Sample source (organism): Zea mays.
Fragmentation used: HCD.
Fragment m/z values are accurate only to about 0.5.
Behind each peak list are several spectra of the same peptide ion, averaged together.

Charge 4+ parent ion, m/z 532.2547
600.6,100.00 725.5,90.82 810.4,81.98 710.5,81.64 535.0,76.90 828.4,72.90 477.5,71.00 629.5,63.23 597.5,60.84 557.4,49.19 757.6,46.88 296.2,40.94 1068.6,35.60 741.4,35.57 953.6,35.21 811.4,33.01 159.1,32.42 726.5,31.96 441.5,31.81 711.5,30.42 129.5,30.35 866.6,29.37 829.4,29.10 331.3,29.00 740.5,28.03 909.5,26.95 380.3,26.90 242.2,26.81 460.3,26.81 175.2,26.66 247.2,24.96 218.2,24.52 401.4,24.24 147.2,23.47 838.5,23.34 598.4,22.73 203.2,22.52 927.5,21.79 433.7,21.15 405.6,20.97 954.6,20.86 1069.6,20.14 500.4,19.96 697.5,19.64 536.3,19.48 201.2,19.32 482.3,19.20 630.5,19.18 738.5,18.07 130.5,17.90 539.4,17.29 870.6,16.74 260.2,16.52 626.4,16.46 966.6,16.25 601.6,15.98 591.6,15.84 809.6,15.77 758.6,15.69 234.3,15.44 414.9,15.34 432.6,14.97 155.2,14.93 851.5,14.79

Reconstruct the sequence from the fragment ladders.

The uncharged mass of the precursor at m/z 532.2547 (4+) is 2124.990 Da.

y series, C-terminal end first, starting from the mass of water plus a proton (19.018):
y1 147.2: +128.2 = K/Q
y2 218.2: +71.0 = A
y3 331.3: +113.1 = L/I
y4 460.3: +129.0 = E
y5 597.5: +137.2 = H
y6 710.5: +113.0 = L/I
y7 809.6: +99.1 = V
y8 866.6: +57.0 = G
y9 953.6: +87.0 = S
y10 1068.6: +115.0 = D
Remaining mass between the last y ion and MH+: 1057.4 = a gap that this step does not resolve

b series read N-terminus first; origin at a proton (1.007):
b(n) 296.2: +295.2 = a gap that this step does not resolve
b(n) 482.3: +186.1 = W
b(n) 539.4: +57.1 = G
b(n) 626.4: +87.0 = S
b(n) 741.4: +115.0 = D
b(n) 828.4: +87.0 = S
b(n) 927.5: +99.1 = V

Between the cleavages of b 927.5 and y 1068.6, by the precursor mass: 130.9 = M

Sequence with mass gaps: (295.2 Da)WGSDSVMDSGVLHELA(K/Q). Read L as L or I.

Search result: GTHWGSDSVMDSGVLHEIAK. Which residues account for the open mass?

The gap of 295.2 is GTH, calculated 295.128.
The peptide's calculated mass is 2124.990 Da.

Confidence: confident, 99%
Ions assigned: y1 at 147.2, y2-NH3 at 201.2, y2 at 218.2, b3 at 296.2, y3 at 331.3, y7²⁺ at 405.6, b8²⁺ at 414.9, y4 at 460.3, y9²⁺ at 477.5, b4 at 482.3, y10²⁺ at 535.0, b5 at 539.4, y11-H2O²⁺ at 591.6, y5 at 597.5, y5 M+1 at 598.4, y11²⁺ at 600.6, b6 at 626.4, y6 at 710.5, y6 M+1 at 711.5, b7 at 741.4, y7 at 809.6, b8-H2O at 810.4, b8-H2O M+1 at 811.4, b8 at 828.4, b8 M+1 at 829.4, y8 at 866.6, b9-H2O at 909.5, b9 at 927.5, y9 at 953.6, y9 M+1 at 954.6, y10 at 1068.6, y10 M+1 at 1069.6